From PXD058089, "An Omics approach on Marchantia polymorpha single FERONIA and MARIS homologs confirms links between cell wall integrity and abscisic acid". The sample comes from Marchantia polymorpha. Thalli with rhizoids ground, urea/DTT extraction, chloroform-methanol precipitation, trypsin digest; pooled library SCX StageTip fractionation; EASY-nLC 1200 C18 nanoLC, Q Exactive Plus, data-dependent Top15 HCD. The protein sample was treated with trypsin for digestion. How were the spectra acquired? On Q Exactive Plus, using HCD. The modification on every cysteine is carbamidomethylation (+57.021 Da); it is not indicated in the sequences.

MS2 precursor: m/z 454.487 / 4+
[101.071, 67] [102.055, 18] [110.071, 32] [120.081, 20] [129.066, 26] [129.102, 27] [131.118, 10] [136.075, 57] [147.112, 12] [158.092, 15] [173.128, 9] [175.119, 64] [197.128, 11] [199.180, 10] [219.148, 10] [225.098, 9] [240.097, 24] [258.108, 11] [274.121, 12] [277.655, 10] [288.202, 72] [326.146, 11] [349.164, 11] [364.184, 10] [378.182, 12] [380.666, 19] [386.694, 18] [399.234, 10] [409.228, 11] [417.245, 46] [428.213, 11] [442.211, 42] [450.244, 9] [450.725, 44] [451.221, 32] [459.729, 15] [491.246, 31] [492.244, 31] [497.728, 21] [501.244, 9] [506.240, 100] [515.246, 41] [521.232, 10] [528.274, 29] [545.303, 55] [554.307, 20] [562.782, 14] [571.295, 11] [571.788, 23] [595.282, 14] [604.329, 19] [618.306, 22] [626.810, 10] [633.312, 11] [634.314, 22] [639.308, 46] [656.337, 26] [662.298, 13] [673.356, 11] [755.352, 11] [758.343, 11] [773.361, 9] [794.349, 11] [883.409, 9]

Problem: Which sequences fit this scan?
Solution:
#1 EQLHQHQQLQQEIR (prob. 99%)

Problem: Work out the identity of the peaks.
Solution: 175.119 [y1+], 288.202 [y2+], 417.245 [y3+], 545.303 [y4+], 673.356 [y5+], 258.108 [b2+], 773.361 [b6+], 451.221 [b7++], 515.246 [b8++], 571.788 [b9++], 158.092 [y1-NH3+], 399.234 [y3-H2O+], 528.274 [y4-NH3+], 656.337 [y5-NH3+], 240.097 [b2-H2O+], 755.352 [b6-H2O+], 378.182 [b6-H2O++], 883.409 [b7-H2O+], 442.211 [b7-H2O++], 506.240 [b8-H2O++], 562.782 [b9-H2O++], 626.810 [b10-H2O++], 102.055 [a1+], 101.071 [imm Q], 110.071 [imm H]

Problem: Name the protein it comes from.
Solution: PUM-HD domain-containing protein (Mp_7g16700, A0AAF6C0G2), residues 386 to 399 (shared; other genes: 1).

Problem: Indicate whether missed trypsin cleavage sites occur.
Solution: No missed sites.

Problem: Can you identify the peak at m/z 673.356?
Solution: m/z 673.356 is identified as y5+, representing the last 5 residues (QQEIR), charge 1+.